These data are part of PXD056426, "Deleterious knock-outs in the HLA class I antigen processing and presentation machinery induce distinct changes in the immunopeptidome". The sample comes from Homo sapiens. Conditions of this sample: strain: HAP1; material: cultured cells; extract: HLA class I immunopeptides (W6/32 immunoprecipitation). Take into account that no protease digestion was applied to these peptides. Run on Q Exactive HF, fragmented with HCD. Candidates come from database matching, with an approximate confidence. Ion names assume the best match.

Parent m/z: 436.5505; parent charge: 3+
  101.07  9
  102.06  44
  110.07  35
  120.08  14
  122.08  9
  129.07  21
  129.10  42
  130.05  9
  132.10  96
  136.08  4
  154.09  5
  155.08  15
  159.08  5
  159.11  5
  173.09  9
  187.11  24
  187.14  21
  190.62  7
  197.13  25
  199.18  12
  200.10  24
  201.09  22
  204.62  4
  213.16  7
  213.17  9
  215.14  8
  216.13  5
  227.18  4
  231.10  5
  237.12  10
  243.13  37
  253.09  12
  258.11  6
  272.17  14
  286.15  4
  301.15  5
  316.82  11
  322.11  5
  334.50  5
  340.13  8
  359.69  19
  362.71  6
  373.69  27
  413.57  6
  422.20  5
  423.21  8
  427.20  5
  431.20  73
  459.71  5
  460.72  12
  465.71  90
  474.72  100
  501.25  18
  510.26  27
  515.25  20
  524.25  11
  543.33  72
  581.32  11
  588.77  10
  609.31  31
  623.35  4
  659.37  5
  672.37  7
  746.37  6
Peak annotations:
- 102.06: E immonium
- 110.07: H immonium
- 132.10: y_1
- 159.11: internal SV-28
- 187.11: internal SV
- 243.13: y_2-18
- 253.09: internal HD
- 286.15: b_2
- 322.11: internal HDS-18
- 340.13: internal HDS
- 373.69: b_6(2+)
- 422.20: b_7-18(2+)
- 423.21: b_3
- 431.20: b_7(2+)
- 465.71: b_8-18(2+)
- 474.72: b_8(2+)
- 515.25: b_9-18(2+)
- 524.25: b_9(2+)
- 581.32: a_5
- 588.77: b_10(2+)
- 609.31: b_5
- 746.37: b_6
Proposed sequence: REHSVHDSVEL
ID confidence: confident, 99%
Mods: none | Formula: C54H86N18O20 | Theoretical neutral mass: 1306.6266 Da | Precursor error: +2.4 ppm | Cleavages seen: 8 of 10 | From protein: Sentrin-specific protease 1 (SENP1, Q9P0U3) | Residues: 378-388 | Species: Homo sapiens